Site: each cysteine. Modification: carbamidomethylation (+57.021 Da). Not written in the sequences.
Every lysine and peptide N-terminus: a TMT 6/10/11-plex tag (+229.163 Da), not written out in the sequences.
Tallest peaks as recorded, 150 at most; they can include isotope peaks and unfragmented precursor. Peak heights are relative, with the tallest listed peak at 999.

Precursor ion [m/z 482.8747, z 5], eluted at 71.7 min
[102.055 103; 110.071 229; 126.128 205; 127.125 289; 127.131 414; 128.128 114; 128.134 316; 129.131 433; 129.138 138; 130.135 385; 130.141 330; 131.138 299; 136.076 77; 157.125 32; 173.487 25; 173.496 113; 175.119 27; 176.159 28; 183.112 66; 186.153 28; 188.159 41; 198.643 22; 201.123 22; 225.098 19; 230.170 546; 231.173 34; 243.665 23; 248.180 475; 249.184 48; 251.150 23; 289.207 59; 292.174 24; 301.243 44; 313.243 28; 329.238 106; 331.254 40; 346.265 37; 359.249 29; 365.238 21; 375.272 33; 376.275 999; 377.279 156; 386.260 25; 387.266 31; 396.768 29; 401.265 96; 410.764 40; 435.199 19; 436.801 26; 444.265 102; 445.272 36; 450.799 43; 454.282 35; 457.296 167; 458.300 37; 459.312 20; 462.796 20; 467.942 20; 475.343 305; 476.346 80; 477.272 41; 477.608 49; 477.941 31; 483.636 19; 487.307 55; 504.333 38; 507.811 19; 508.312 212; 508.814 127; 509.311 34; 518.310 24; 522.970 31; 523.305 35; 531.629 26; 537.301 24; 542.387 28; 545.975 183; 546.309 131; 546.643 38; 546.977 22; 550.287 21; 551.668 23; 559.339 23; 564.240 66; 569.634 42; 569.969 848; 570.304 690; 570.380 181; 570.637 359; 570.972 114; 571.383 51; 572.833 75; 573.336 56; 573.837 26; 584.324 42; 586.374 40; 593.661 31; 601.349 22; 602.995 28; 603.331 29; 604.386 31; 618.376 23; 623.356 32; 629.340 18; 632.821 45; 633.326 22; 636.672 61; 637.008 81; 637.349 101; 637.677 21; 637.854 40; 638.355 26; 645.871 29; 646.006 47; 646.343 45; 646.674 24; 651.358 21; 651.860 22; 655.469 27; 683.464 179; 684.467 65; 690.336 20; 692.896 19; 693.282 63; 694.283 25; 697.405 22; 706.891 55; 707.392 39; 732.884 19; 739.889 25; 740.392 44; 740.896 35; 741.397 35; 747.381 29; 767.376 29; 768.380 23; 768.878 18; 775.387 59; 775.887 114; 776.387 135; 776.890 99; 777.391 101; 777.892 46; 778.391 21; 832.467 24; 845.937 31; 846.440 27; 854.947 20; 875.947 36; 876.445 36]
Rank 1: VDKVDEERYDVEVK (confidence 99%)
Molecular formula: C98[13C]12H179N22[15N]3O34
Monoisotopic mass: 2409.3360 Da
Matched intensity: 64%
Backbone bonds with an ion: 12 of 13
Observed mass: 2409.337 Da
Residues whose order the peaks leave open: E7-R8
What each peak is: 102.055: immonium E, 126.128: reporter, 127.125: reporter, 127.131: reporter, 128.128: reporter, 128.134: reporter, 129.131: reporter, 129.138: reporter, 130.135: reporter, 130.141: reporter, 131.138: reporter, 136.076: immonium Y, 230.170: cleaved tag, 231.173: cleaved tag isotope, 301.243: a1, 329.238: b1, 359.249: y1-17, 376.275: y1, 377.279: y1 isotope, 401.265: b3^2, 435.199: internal RYD, 444.265: b2, 445.272: b2 isotope, 450.799: b4^2, 475.343: y2, 476.346: y2 isotope, 477.272: b8^3, 477.608: b8^3 isotope, 477.941: b8^3 2nd isotope, 508.312: b5^2, 508.814: b5^2 isotope, 509.311: b5^2 2nd isotope, 531.629: b9^3, 564.240: internal ERYD, 569.969: b10^3, 570.304: b10^3 isotope, 570.637: b10^3 2nd isotope, 570.972: b10^3 3rd isotope, 572.833: b6^2, 573.336: b6^2 isotope, 573.837: b6^2 2nd isotope, 586.374: y3-18, 602.995: b11^3, 603.331: b11^3 isotope, 604.386: y3, 646.006: b12^3, 646.343: b12^3 isotope, 646.674: b12^3 2nd isotope, 706.891: b8-17^2, 707.392: b8-17^2 isotope, 845.937: b10-17^2, 846.440: b10-17^2 isotope

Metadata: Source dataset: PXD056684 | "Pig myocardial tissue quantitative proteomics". The sample was prepared from Sus scrofa domesticus. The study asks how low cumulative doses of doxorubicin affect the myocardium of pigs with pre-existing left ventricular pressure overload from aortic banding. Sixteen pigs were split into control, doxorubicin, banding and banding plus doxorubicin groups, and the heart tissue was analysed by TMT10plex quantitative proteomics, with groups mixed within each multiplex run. Proteins were digested with trypsin. Peptides were fragmented with HCD and the spectra were recorded on Orbitrap Fusion.